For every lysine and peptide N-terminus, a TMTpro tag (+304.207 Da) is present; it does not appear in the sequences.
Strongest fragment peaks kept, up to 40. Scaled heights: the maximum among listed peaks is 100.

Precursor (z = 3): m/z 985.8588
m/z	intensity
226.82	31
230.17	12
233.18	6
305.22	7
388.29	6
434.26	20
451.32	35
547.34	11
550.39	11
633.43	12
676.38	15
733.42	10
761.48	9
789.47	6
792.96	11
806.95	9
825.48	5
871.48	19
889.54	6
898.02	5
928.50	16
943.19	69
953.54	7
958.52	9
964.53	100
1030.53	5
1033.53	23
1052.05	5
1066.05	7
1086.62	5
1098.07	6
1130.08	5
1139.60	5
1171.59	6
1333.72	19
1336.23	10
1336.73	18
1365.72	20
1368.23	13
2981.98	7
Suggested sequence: EIELEDKFENM(ox)GAQM(ox)VK - confident, 99%
PTMs: oxidation on M11 and oxidation on M15
Theoretical neutral mass: 2954.5551 Da
Share of listed intensity explained: 56%
Backbone bonds with an ion: 15 of 16
Residues the ladder does not order: E5-D6
Fragment ions: 451.32 y1 | 550.39 y2 | 825.48 y4 | 953.54 y6 | 434.26 b1 | 547.34 b2 | 676.38 b3 | 789.47 b4 | 1033.53 b6 | 733.42 b7 2+ | 806.95 b8 2+ | 871.48 b9 2+ | 928.50 b10 2+ | 1030.53 b12 2+ | 1066.05 b13 2+ | 1130.08 b14 2+ | 633.43 y3-CH4SO | 761.48 y4-CH4SO | 889.54 y6-CH4SO | 964.53 parent-CH4SO 3+ | 305.22 tag ion

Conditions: The peptides come from proteins digested with trypsin. Instrument = Orbitrap Fusion Lumos.